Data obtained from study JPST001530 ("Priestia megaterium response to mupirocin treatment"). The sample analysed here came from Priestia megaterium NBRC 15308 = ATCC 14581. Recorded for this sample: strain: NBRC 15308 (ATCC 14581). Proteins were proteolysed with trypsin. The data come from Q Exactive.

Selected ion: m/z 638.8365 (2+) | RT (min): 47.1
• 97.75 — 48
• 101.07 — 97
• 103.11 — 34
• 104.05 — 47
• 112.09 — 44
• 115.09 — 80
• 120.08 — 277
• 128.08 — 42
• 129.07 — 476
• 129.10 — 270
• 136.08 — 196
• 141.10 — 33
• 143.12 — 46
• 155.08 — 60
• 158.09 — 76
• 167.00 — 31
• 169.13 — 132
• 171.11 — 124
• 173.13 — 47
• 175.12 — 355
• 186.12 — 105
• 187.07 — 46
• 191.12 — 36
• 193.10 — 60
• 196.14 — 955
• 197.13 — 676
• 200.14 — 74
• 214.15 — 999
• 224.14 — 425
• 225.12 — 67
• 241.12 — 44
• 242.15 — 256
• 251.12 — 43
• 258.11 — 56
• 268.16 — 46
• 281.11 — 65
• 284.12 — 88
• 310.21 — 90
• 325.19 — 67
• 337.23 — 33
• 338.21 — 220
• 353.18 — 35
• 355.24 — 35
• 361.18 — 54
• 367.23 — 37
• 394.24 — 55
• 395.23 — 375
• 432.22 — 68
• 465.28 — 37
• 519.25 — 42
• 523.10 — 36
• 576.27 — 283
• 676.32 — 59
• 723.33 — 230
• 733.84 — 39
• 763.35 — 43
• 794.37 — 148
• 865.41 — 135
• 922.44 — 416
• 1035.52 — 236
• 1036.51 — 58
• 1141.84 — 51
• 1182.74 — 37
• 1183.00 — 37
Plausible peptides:
1. QIIGAAFGSAGER, probability 99%
Calculated mass: 1275.6571 Da | Explained intensity: 60% | Bond coverage: 10 of 12 | Measured neutral mass: 1275.658 Da
Peak assignments:
175.12,y1 +R
361.18,y3 +GE
432.22,y4 +A
519.25,y5 +S
576.27,y6 +G
723.33,y7 +F
794.37,y8 +A
865.41,y9 +A
922.44,y10 +G
1035.52,y11 +I
242.15,b2 +QI
355.24,b3 +I
158.09,y1-NH3
353.18,y7-H2O++
224.14,b2-H2O
225.12,b2-NH3
337.23,b3-H2O
338.21,b3-NH3
394.24,b4-H2O
395.23,b4-NH3
465.28,b5-H2O
101.07,a1
214.15,a2
129.07,internal-GA
143.12,internal-IG-CO
171.11,internal-IG
187.07,internal-GE
258.11,internal-AGE
112.09,immonium R-NH3
120.08,immonium F